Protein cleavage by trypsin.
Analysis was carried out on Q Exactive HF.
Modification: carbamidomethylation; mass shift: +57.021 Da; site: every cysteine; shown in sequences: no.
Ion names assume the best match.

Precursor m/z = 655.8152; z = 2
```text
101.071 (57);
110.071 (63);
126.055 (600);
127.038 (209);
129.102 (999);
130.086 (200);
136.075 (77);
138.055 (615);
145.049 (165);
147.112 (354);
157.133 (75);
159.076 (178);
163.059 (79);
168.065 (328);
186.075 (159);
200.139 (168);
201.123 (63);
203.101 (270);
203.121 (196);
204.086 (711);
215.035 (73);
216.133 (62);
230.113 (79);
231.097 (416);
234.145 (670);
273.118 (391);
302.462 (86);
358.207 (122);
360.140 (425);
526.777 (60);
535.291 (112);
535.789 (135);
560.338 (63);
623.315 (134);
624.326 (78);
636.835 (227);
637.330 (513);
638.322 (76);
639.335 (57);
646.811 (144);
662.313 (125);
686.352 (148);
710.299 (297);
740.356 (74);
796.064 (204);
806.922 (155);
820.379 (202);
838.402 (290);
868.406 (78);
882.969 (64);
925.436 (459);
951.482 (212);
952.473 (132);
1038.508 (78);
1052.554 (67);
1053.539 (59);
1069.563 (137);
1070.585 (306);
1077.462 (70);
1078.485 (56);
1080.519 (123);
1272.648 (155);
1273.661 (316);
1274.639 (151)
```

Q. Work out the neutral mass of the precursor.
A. 1309.616 Da, found by subtracting 1.00728 from the m/z and multiplying the difference by 2.

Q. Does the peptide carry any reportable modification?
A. No reportable modification.

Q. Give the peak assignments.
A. [(129.102, "y1-H2O"), (130.086, "y1-NH3"), (147.112, "y1"), (203.101, "a2"), (216.133, "y2-H2O"), (231.097, "b2"), (234.145, "y2"), (360.140, "b3"), (646.811, "precursor-H2O++"), (710.299, "y6"), (820.379, "y7-H2O"), (838.402, "y7"), (951.482, "y8"), (1077.462, "b9"), (1080.519, "y9")]

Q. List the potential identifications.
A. TEEIKMETDSK - 90%

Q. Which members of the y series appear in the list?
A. y1, y2, y6, y7, y8 and y9.

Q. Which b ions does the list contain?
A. b2, b3 and b9.